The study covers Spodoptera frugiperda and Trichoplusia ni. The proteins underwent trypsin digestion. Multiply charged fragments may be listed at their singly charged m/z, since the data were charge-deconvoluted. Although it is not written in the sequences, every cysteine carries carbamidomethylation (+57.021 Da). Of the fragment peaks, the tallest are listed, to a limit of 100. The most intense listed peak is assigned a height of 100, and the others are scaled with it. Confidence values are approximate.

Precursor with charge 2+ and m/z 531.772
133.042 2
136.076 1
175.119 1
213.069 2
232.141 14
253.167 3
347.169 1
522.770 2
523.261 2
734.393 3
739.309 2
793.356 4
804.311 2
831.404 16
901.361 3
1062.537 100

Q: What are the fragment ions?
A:
175.119 → y1
232.141 → y2
253.167 → b2-NH3
347.169 → y3
522.770 → precursor-H2O 2+
523.261 → precursor-NH3 2+
793.356 → y7
831.404 → b7
1062.537 → precursor

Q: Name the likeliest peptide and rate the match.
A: IRVEMSN[Deamidated]GR
Confidence: 99%

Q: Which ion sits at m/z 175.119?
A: m/z: 175.119 | Ion: y1 | Description: the last residue (R), charge 1+